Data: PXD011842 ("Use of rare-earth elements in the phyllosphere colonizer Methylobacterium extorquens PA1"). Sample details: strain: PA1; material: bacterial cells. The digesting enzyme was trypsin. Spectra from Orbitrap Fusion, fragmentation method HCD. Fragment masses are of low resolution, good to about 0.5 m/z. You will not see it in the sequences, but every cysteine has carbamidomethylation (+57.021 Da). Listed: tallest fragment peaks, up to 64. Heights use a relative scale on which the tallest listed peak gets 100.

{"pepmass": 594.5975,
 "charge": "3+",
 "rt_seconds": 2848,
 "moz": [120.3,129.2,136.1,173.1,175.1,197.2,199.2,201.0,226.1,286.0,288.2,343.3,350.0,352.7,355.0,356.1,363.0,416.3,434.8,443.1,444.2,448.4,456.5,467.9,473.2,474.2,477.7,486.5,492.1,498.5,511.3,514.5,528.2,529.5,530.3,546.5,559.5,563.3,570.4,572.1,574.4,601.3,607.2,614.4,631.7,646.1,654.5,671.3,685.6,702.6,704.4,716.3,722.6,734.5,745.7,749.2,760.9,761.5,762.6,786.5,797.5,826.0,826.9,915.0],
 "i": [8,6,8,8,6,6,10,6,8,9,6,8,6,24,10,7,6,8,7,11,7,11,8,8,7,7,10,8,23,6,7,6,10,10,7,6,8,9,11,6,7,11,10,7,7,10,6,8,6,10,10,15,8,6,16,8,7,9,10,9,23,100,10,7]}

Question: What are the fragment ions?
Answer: imm. F 120.3; y1+ 175.1; y6++ 352.7; y3+ 363.0; y4-H2O+ 474.2; y4+ 492.1; b9++ 511.3; b5-NH3+ 528.2; y5+ 607.2; b12++ 646.1; y6+ 704.4; y7+ or y13++ 761.5; y14++ 797.5; y15++ 826.0

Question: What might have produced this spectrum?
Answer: MGAERPMTFGPDEMGR
Assignment confidence: firm
Close rivals: none

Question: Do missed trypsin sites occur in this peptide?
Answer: It has none.

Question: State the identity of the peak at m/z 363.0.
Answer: The signal at m/z 363.0 corresponds to y3+, namely the last 3 residues (MGR), charge 1+.

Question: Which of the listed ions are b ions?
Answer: b9 and b12.